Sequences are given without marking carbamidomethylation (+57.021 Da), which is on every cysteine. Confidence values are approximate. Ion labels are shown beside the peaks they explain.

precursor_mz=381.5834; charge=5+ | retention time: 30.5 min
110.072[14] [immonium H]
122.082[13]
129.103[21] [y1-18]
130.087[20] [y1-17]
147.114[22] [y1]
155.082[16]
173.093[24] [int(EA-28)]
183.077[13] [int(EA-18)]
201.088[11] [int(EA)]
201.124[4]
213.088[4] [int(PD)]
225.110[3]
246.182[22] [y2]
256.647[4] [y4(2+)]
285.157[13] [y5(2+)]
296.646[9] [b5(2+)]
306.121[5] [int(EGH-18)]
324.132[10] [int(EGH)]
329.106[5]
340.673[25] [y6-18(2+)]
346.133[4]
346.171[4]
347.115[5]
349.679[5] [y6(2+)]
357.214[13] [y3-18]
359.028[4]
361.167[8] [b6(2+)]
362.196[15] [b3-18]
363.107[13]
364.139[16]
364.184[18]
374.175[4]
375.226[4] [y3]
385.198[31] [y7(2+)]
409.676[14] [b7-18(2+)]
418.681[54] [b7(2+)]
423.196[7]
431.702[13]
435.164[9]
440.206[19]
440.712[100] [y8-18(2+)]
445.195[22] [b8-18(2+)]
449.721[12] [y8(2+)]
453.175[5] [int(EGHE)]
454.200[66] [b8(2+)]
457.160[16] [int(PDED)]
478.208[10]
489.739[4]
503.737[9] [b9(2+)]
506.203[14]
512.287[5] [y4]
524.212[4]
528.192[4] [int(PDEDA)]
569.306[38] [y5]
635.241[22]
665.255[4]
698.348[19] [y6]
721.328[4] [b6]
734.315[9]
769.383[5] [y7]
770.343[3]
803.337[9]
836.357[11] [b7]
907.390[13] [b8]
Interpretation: NKHPDEDAVEAEGHEVK
Confidence: 0.99
Other candidates: none in contention
Molecular formula: C79H122N24O31; Bonds covered: 12 of 16; Protein: Serine/threonine-protein phosphatase 4 regulatory subunit 2 (PPP4R2, Q9NY27); Protein's organism: Homo sapiens; Neutral mass: 1902.881 Da; Residues whose order the peaks leave open: N1-D5

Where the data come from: Sample organism: Homo sapiens. The protease used was trypsin. Fragmentation used: HCD.